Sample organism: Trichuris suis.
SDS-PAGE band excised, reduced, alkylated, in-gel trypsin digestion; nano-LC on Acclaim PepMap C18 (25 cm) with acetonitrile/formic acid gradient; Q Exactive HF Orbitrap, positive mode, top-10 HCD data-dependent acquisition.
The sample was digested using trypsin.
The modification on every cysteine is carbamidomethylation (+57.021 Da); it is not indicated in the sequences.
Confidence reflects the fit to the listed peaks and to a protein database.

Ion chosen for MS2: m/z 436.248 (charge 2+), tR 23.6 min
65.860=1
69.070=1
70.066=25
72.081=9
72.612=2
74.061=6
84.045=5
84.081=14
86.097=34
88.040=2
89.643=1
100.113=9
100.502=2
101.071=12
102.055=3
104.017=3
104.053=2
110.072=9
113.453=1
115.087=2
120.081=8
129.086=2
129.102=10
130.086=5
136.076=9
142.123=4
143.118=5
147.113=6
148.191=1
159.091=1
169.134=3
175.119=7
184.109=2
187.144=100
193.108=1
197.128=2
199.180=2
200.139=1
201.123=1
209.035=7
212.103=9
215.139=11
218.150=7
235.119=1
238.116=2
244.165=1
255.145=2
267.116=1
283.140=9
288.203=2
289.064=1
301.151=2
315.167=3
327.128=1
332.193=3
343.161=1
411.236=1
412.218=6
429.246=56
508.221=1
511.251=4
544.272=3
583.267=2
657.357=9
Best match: TILDPNAK, confident
Modifications: none | Formula: C38H66N10O13 | Cleavages seen: 6 of 7 | Species: Trichuris suis
Peak labels:
* 147.11 = y1
* 218.15 = y2
* 332.19 = y3
* 429.25 = y4
* 544.27 = y5
* 657.36 = y6
* 215.14 = b2
* 129.10 = y1-H2O
* 130.09 = y1-NH3
* 200.14 = y2-H2O
* 201.12 = y2-NH3
* 315.17 = y3-NH3
* 411.24 = y4-H2O
* 412.22 = y4-NH3
* 197.13 = b2-H2O
* 74.06 = a1
* 187.14 = a2
* 184.11 = PN-CO internal
* 212.10 = PN internal
* 283.14 = PNA internal
* 327.13 = DPN internal
* 70.07 = P immonium
* 84.08 = K-NH3 immonium
* 86.10 = L/I immonium
* 88.04 = D immonium